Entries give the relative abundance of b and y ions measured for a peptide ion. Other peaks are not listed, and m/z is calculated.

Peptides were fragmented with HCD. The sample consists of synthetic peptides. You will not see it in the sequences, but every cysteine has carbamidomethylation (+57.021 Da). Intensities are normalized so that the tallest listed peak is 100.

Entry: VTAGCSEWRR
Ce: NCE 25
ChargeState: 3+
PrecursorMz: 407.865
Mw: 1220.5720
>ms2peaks
175.119 <2%> = y1
201.123 <8%> = b2
259.153 <1%> = y3²⁺
323.675 <1%> = y4²⁺
331.220 <1%> = y2
367.191 <1%> = y5²⁺
447.206 <1%> = y6²⁺
475.717 <15%> = y7²⁺
511.235 <100%> = y8²⁺
517.299 <1%> = y3
524.237 <1%> = b9²⁺
561.759 <85%> = y9²⁺
646.342 <1%> = y4
733.374 <1%> = y5
950.426 <1%> = y7

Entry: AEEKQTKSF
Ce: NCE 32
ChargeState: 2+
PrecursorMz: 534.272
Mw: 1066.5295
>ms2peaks
166.086 <100%> = y1
201.087 <34%> = b2
253.118 <35%> = y2
330.130 <7%> = b3
381.213 <6%> = y3
434.232 <17%> = y7²⁺
451.733 <23%> = b8²⁺
458.225 <5%> = b4
482.261 <8%> = y4
498.753 <8%> = y8²⁺
586.283 <9%> = b5
610.320 <9%> = y5
687.331 <13%> = b6
738.414 <15%> = y6
815.426 <8%> = b7
867.457 <18%> = y7

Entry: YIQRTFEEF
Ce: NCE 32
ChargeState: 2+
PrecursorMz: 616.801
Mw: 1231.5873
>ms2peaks
166.086 <60%> = y1
277.155 <13%> = b2
295.129 <4%> = y2
331.685 <1%> = b5²⁺
405.213 <4%> = b3
405.219 <4%> = b6²⁺
469.740 <4%> = b7²⁺
534.261 <3%> = b8²⁺
561.314 <12%> = b4
809.430 <22%> = b6
828.389 <17%> = y6
938.473 <100%> = b7
956.447 <97%> = y7
1067.516 <50%> = b8
1069.531 <18%> = y8

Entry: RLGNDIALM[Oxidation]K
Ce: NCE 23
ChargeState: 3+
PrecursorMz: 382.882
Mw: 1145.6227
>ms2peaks
147.113 <15%> = y1
239.638 <2%> = y4²⁺
270.192 <14%> = b2
278.646 <8%> = b5²⁺
294.148 <11%> = y2
327.214 <3%> = b3
407.232 <13%> = y3
441.257 <11%> = b4
478.269 <65%> = y4
556.284 <100%> = b5
591.353 <3%> = y5
669.368 <6%> = b6

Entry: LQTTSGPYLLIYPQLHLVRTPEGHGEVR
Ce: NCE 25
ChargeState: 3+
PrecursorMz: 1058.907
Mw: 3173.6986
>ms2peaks
175.119 <11%> = y1
242.150 <100%> = b2
274.187 <21%> = y2
343.198 <30%> = b3
569.292 <7%> = y10²⁺
588.299 <10%> = b6
654.332 <9%> = y6
675.368 <5%> = y12²⁺
743.897 <7%> = y13²⁺
848.415 <5%> = b8
912.995 <73%> = y16²⁺
913.496 <98%> = b16²⁺
961.499 <8%> = b9
994.527 <90%> = y17²⁺
1051.069 <75%> = y18²⁺
1074.583 <5%> = b10
1107.611 <96%> = y19²⁺
1164.153 <23%> = y20²⁺
1187.667 <4%> = b11
1245.684 <9%> = y21²⁺
1294.211 <63%> = y22²⁺
1322.722 <47%> = y23²⁺
1358.234 <6%> = b24²⁺
1366.238 <42%> = y24²⁺
1416.761 <14%> = y25²⁺
1467.285 <32%> = y26²⁺

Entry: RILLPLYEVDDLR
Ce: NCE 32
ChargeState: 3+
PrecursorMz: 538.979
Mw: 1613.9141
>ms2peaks
175.119 <29%> = y1
288.203 <81%> = y2
297.210 <11%> = b5²⁺
309.166 <5%> = y5²⁺
383.277 <5%> = b3
403.230 <21%> = y3
496.361 <95%> = b4
518.257 <54%> = y4
616.830 <17%> = y10²⁺
617.325 <85%> = y5
706.497 <100%> = b6
746.368 <38%> = y6
869.561 <19%> = b7
909.431 <33%> = y7
998.603 <13%> = b8
1022.515 <5%> = y8